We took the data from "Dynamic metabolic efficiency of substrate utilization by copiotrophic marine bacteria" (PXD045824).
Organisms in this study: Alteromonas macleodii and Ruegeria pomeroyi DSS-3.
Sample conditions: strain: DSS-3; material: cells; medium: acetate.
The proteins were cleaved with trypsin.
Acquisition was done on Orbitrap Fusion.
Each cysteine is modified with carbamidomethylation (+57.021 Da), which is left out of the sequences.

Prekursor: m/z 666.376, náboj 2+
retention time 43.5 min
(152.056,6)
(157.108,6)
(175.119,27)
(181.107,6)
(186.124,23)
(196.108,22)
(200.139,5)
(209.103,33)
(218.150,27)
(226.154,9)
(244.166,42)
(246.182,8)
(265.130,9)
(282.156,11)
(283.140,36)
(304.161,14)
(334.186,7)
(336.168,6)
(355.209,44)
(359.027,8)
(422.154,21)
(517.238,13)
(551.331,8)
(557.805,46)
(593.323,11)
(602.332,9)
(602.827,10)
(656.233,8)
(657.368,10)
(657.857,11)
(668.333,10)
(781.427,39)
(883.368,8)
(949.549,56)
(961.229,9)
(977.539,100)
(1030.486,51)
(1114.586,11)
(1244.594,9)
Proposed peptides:
- RPSPETIPVHAK - high
Calculated mass: 1330.7357 Da; Intensity explained: 52%; Cleavages seen: 5 of 11; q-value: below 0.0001; Taxon: Ruegeria pomeroyi; Observed mass: 1330.737 Da; Residues whose order the peaks leave open: R1-T6, P8-V9
What each peak is: 181.107 -> int HA-CO, 200.139 -> y2-H2O, 209.103 -> int HA, 218.150 -> y2, 334.186 -> int PVH, 355.209 -> y3, 551.331 -> y5, 557.805 -> b10(2+), 593.323 -> b11(2+), 657.368 -> prec-H2O(2+), 657.857 -> prec-NH3(2+), 668.333 -> b6, 781.427 -> b7, 949.549 -> a9, 977.539 -> b9